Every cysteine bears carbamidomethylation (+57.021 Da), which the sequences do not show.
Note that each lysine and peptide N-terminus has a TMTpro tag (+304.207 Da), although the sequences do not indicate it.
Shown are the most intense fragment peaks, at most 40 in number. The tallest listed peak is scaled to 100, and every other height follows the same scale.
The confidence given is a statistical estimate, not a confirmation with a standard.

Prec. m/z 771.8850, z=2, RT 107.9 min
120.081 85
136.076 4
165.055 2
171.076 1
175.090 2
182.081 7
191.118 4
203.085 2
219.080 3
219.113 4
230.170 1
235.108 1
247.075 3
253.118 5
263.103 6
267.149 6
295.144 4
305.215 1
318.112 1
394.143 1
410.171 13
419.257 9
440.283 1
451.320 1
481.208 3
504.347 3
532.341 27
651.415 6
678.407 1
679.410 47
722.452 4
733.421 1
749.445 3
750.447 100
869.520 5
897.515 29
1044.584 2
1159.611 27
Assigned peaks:
750.447	b4
120.081	Imm-F
679.410	b3
897.515	b5
1159.611	b7
532.341	b2
410.171	internal-FFD
419.257	b1
182.081	y1
263.103	internal-FD
651.415	a3
267.149	internal-FF-28
869.520	a5
253.118	y2
191.118	internal-FA-28
722.452	a4
136.076	Imm-Y
295.144	internal-FF
219.113	internal-FA
504.347	a2
247.075	internal-DM
219.080	internal-DM-28
481.208	internal-AFFD
175.090	internal-MA-28
203.085	internal-MA
1044.584	b6
318.112	internal-DMA
733.421	b4-17
394.143	internal-FDM
235.108	y2-18
305.215	tag ion
First choice: NLFAFFDMAY 0.99
Mods: only the fixed ones
Chemical formula: C69[13C]7H104N12[15N]2O18S
Calculated monoisotopic mass: 1541.7549 Da
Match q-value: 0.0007
From protein: Aspartate aminotransferase, mitochondrial (Got2, P00507)
Specificity: one end was not made by the enzyme
Order not shown by the fragments: none

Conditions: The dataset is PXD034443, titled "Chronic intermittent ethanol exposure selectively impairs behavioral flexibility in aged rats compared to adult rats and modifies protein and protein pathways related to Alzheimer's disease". This sample is of Rattus norvegicus origin. Experimental condition: material: hippocampus; time: young adult (8 weeks old at start); tmt mix: ethanol gavage and water gavage rats; fraction: 20. The protein sample was treated with trypsin for digestion. Data were collected on Q Exactive HF.